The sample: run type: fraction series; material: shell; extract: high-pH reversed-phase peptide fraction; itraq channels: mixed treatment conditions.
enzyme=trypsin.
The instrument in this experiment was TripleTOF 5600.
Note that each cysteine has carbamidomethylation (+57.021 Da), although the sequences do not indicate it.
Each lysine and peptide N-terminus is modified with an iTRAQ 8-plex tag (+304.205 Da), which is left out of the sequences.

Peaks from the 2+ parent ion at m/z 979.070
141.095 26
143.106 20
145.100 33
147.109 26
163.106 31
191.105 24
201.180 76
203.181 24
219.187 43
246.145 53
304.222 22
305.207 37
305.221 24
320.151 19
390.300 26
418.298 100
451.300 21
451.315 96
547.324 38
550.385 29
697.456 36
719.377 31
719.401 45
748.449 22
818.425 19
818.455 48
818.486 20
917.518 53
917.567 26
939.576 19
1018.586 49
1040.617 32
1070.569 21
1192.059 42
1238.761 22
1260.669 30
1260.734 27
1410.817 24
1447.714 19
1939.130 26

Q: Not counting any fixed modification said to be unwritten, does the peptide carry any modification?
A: No, there is none to report.

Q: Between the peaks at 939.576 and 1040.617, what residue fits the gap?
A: The spacing of 101.041 matches threonine (T), whose residue mass is 101.048.

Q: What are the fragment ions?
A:
m/z 451.315: y1
m/z 550.385: y2
m/z 697.456: y3
m/z 939.576: y5
m/z 1040.617: y6
m/z 1238.761: y8
m/z 1410.817: y10
m/z 418.298: b1
m/z 719.377: b4
m/z 818.455: b5
m/z 917.518: b6
m/z 1018.586: b7
m/z 390.300: a1

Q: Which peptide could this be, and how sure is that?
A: IEGDVVTLEFVK
Chance of being right: 0.99